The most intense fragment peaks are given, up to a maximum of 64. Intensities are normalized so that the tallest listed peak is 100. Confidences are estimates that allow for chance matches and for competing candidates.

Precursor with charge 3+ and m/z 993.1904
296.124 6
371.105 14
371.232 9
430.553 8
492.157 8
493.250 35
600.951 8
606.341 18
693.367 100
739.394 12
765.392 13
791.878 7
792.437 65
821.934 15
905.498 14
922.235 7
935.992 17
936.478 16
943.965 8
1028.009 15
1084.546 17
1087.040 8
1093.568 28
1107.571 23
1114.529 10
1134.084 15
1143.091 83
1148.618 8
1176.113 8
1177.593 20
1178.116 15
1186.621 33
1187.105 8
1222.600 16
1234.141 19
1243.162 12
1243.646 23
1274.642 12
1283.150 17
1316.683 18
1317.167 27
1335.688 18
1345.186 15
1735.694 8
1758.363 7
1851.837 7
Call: LLADPTGAFGKETDLLLDDSLVSIFGNR
Reliability: 0.90
Close rivals: nothing close
Modifications: none | Calculated mass: 2976.5444 Da | Error: +1.7 ppm | Bonds covered: 12 of 27 | Organism: Homo sapiens | Measured neutral mass: 2976.549 Da | Order not shown by the fragments: L1-D4, P5-A8, F9-L15, D19-L21, N27-R28
Interpreted peaks: 493.250 y4, 606.341 y5, 693.367 y6, 792.437 y7, 1107.571 y10, 1222.600 y11, 1335.688 y12, 1283.150 y24^2, 739.394 b8, 765.392 b15^2, 821.934 b16^2, 935.992 b18^2, 1093.568 b21^2, 1143.091 b22^2, 1186.621 b23^2, 1243.162 b24^2, 1316.683 b25^2, 1345.186 b26^2, 1274.642 y24-17^2, 1028.009 b20-18^2, 1084.546 b21-18^2, 1134.084 b22-18^2, 1177.593 b23-18^2, 1178.116 b23-17^2, 1234.141 b24-18^2

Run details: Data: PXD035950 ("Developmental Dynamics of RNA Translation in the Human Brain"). The material is from Homo sapiens. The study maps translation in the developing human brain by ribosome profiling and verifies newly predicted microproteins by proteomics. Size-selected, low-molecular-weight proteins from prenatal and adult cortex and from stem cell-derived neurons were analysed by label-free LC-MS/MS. The digesting enzyme was trypsin. Instrument used: LTQ Orbitrap Velos. Fragmentation used: CID.